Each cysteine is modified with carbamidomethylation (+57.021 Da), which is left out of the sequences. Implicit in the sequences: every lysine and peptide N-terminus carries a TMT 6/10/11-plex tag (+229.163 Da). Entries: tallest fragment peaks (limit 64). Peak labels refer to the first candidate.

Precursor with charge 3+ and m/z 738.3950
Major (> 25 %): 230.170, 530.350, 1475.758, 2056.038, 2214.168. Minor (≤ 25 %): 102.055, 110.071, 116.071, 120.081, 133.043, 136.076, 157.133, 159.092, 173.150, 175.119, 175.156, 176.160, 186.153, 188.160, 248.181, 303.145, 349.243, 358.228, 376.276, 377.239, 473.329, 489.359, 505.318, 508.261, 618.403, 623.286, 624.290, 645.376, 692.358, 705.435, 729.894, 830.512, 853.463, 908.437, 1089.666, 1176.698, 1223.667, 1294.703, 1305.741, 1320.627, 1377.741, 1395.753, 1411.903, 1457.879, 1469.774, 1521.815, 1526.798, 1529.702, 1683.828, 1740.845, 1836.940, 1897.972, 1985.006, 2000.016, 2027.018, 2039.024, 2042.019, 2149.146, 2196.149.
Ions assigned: 376.28 [y(1)]; 473.33 [y(2)]; 530.35 [y(3)]; 645.38 [y(4)]; 1089.67 [y(6)]; 1176.70 [y(7)]; 1305.74 [y(8)]; 1521.82 [y(10)]; 1836.94 [y(12)]; 377.24 [b(1)]; 692.36 [b(3)]; 908.44 [b(5)]; 1683.83 [b(10)]; 1740.85 [b(11)]; 349.24 [a(1)]; 102.06 [immonium E]; 120.08 [immonium F]; 159.09 [immonium W]; 230.17 [cleaved tag]
Sequence: FWETDESSKDGPK, probability 99%
Elemental formula: C91[13C]12H156N19[15N]3O31; Calculated mass: 2212.1620 Da; Mass error: +0.5 ppm; Bonds covered: 9 of 12; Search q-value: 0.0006; Protein's organism: Homo sapiens

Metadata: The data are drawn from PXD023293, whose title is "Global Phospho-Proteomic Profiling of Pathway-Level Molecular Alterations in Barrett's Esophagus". Species of origin: Homo sapiens. Conditions of this sample: material: esophageal biopsy; multiplexed: Barrett's esophagus, paired adjacent normal and non-Barrett's control biopsies. Enzyme used for proteolysis: trypsin. Data acquired on Q Exactive HF-X. Where isotope peaks gave a fragment's charge, it was converted to its singly charged m/z.